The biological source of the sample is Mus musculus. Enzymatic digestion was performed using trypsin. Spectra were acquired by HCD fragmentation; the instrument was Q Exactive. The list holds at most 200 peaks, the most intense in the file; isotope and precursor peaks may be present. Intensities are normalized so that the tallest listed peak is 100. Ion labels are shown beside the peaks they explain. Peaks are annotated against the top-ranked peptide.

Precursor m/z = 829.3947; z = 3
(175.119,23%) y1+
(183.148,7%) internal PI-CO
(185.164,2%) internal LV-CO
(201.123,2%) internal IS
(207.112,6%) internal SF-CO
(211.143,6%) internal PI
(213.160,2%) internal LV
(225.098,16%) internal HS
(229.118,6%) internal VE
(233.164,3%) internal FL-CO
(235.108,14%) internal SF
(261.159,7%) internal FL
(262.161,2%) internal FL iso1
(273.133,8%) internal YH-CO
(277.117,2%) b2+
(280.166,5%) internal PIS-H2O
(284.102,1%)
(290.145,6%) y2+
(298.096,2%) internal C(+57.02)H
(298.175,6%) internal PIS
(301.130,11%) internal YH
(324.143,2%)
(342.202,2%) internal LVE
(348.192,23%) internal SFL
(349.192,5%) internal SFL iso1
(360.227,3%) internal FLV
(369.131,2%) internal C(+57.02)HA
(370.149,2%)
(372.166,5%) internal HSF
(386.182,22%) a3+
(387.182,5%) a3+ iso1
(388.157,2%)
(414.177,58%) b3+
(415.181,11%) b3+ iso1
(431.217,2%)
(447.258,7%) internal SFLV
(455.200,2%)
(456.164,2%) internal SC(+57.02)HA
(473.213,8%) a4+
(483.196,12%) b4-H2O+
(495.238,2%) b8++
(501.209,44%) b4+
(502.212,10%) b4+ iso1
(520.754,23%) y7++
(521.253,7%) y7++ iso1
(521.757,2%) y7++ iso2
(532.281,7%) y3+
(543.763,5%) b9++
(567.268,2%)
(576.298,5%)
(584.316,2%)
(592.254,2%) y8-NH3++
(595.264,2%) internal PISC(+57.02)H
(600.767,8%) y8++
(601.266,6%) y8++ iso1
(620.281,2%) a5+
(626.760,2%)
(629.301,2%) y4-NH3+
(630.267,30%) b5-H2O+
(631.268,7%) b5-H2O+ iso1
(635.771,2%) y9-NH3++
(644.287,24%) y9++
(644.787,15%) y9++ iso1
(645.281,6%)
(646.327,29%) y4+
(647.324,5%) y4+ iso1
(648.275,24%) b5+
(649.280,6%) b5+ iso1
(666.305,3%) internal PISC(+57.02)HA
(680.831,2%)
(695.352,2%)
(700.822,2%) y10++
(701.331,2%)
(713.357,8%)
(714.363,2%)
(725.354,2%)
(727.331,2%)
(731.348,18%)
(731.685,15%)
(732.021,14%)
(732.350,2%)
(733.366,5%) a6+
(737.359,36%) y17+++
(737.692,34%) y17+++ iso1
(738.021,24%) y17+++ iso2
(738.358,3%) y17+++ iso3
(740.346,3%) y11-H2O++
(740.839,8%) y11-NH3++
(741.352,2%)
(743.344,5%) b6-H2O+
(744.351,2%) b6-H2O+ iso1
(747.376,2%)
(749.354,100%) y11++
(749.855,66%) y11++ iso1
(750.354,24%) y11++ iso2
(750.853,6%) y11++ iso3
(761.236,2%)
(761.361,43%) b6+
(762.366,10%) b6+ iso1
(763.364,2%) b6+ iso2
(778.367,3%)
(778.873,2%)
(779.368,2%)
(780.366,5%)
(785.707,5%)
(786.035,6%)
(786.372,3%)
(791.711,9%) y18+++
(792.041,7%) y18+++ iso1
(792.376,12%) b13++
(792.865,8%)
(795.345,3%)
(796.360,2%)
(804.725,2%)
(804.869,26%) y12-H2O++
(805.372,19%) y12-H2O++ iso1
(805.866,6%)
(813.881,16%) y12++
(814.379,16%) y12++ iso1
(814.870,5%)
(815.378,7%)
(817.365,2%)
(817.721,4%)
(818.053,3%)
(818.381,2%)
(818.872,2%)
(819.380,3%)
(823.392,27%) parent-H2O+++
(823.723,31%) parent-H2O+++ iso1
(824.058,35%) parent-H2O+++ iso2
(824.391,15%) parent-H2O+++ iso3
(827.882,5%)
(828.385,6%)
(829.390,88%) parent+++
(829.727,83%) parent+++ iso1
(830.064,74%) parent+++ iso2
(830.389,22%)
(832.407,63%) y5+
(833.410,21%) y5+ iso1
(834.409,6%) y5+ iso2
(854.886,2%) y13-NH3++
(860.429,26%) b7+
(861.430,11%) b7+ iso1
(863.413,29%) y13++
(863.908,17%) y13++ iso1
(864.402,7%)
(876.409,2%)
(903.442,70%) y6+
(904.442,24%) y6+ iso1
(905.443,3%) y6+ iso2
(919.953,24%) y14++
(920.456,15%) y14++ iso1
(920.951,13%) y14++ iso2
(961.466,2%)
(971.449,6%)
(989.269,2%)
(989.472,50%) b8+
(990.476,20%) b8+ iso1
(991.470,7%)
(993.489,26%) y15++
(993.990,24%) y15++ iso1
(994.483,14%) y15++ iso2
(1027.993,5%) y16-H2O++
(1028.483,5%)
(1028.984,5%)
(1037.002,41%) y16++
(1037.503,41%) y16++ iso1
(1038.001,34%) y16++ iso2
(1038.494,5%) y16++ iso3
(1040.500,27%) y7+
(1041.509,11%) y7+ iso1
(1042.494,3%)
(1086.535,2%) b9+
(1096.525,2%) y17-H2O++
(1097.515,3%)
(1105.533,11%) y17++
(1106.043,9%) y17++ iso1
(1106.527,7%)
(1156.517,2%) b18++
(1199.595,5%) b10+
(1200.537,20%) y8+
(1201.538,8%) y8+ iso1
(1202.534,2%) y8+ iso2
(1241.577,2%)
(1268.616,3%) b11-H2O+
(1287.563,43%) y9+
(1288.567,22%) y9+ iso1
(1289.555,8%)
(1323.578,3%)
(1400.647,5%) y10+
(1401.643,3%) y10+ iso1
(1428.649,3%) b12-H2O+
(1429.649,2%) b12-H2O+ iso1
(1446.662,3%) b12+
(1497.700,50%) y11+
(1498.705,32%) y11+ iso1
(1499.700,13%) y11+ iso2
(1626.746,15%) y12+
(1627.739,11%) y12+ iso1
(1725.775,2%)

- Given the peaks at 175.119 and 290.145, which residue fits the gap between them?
  Subtraction gives 115.026, which matches the residue mass of aspartate (D) (115.027).

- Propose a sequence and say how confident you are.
  #1 (+42.01)-AYHSFLVEPISC(+57.02)HAWNK(+114.04)DR, firm, 99%